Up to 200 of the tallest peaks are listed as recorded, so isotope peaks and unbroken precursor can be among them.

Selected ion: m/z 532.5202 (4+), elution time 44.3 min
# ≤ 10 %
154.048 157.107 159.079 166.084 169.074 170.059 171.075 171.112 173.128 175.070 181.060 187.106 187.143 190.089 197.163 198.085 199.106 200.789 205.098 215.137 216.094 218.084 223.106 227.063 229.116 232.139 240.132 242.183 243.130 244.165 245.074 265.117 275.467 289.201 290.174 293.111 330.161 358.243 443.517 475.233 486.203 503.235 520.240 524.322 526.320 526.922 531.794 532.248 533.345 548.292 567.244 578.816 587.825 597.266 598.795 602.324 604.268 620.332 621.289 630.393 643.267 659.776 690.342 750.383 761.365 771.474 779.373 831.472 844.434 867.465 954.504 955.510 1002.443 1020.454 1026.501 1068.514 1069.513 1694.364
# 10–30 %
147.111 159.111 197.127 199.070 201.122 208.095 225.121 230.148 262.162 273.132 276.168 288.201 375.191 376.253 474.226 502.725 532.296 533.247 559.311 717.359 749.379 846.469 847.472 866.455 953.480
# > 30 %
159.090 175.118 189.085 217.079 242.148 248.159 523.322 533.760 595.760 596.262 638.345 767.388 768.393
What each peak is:
147.111	y1
225.121	b2-NH3
230.148	y2-H2O
242.148	b2
248.159	y2
262.162	y4^2
330.161	int. SEL
358.243	y3-H2O
375.191	y6-H2O^2
376.253	y3
520.240	int. EDFK
523.322	y4
524.322	y4 iso1
598.795	y10^2
620.332	y5-H2O
638.345	y5
749.379	y6-H2O
750.383	y6-H2O iso1
767.388	y6
768.393	y6 iso1
866.455	y7
867.465	y7 iso1
953.480	y8
1068.514	y9
1069.513	y9 iso1
Likeliest peptide: LQSELKTMQDSVEDFKTK - confident
Mods: none
Molecular formula: C91H151N23O33S
Theoretical neutral mass: 2126.0565 Da
Explained intensity: 35%
Cleavages seen: 11 of 17
Taxon: Homo sapiens
Measured neutral mass: 2126.052 Da

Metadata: Organism of origin: Homo sapiens. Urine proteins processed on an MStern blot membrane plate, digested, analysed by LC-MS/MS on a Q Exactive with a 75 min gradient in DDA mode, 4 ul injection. Recorded for this sample: material: urine; method: MStern blot, Q Exactive, 75 min gradient, DDA. Cleavage enzyme: trypsin. Fragmentation: HCD.